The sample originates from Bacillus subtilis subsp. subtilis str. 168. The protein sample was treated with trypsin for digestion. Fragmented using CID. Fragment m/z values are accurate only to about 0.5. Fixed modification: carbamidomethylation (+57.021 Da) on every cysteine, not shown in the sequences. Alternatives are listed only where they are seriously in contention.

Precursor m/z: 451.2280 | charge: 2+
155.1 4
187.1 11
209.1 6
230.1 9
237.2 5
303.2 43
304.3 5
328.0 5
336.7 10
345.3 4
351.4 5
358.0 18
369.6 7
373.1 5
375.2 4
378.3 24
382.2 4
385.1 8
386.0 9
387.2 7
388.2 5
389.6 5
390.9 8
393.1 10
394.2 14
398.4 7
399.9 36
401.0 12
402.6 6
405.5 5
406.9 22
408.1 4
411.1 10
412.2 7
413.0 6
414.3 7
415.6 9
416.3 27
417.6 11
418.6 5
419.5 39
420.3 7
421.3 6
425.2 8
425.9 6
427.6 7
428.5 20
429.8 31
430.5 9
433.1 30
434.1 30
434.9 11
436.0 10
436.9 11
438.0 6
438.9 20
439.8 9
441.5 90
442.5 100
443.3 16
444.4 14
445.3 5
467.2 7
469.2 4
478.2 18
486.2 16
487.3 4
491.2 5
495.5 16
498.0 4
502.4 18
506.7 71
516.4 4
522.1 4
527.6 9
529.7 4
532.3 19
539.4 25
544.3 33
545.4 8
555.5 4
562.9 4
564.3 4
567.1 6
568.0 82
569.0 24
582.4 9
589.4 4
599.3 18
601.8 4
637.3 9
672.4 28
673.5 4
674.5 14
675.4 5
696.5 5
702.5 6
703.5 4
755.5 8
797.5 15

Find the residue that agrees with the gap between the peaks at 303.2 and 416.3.
The residue matching the gap of 113.1 is leucine or isoleucine (L/I), residue mass 113.1.

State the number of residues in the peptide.
Residues: 8.

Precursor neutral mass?
900.441 Da, from (m/z − 1.00728) × 2.

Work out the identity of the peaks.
{"230.1": "b2", "303.2": "y3", "336.7": "y6^2", "416.3": "y4", "442.5": "precursor-H2O^2", "469.2": "b4-NH3", "486.2": "b4", "487.3": "b4 isotope", "544.3": "y5", "545.4": "y5 isotope", "582.4": "b5-NH3", "599.3": "b5", "672.4": "y6", "673.5": "y6 isotope", "755.5": "b6"}

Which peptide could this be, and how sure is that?
NDQQIRGA
Certainty: near certain, 99%
Other candidates: -

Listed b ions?
b2, b4, b5 and b6.

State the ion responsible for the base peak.
m/z 442.5 represents precursor-H2O^2, namely the whole peptide after loss of water.